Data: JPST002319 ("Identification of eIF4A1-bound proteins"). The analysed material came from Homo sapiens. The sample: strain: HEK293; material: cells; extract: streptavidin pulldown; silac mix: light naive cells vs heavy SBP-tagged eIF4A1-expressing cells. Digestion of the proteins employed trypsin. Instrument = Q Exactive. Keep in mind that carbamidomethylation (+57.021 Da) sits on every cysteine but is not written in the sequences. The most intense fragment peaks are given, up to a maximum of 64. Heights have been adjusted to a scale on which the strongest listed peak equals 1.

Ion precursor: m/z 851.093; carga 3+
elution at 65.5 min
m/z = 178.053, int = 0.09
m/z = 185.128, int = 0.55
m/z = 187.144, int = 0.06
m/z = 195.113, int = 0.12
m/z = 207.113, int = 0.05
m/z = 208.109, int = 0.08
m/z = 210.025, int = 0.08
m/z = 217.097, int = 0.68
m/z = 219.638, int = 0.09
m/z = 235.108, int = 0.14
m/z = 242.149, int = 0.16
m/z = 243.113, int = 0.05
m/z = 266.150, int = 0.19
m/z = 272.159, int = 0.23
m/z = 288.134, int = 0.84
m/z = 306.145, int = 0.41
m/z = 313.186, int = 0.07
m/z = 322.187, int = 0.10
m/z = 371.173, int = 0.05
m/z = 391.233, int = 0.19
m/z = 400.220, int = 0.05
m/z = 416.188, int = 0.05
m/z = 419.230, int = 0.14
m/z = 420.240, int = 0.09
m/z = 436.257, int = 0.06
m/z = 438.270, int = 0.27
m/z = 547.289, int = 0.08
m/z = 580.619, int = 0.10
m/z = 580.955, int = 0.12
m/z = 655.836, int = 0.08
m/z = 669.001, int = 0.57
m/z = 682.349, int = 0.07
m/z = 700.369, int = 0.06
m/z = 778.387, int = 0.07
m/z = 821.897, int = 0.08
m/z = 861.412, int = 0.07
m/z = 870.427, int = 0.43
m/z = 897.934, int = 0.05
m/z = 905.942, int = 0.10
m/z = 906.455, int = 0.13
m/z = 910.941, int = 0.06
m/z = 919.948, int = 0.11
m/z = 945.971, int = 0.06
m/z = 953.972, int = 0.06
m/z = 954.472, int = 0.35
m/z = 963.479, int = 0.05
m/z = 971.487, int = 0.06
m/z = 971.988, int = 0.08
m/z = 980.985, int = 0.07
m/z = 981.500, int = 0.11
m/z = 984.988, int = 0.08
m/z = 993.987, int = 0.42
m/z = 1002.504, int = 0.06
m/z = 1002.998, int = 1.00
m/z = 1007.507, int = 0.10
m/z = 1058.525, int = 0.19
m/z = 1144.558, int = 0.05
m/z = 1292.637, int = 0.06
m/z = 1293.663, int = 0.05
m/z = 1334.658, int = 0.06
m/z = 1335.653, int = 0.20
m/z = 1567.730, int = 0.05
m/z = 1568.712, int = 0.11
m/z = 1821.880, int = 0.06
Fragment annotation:
mz,ion
185.128,y1 +R[Label:13C(6)15N(4)]
438.270,y3 +SR[Label:13C(6)15N(4)]
219.638,y3++
700.369,y5 +FD
655.836,y11++
778.387,y14++ +GST
821.897,y15++ +S
870.427,y16++ +P
905.942,y17++ +A
954.472,y18++ +P
1002.998,y19++ +P
235.108,b2 +FS
306.145,b3 +A
419.230,b4 +L
547.289,b5 +Q
682.349,y5-H2O
993.987,y19-H2O++
1058.525,y20-NH3++
217.097,b2-H2O
288.134,b3-H2O
207.113,a2
391.233,a4
195.113,internal PP
242.149,internal LQ
266.150,internal PPA
272.159,internal SAL
313.186,internal ALQ
400.220,internal SALQ
436.257,internal LQPP
Candidates, best first: {"FSALQPPAPSGSTPSTPVEFDSR[Label:13C(6)15N(4)]R[Label:13C(6)15N(4)]": 0.99}
From protein: Eukaryotic translation initiation factor 4 gamma 3 (EIF4G3, O43432); Residues: 1101-1124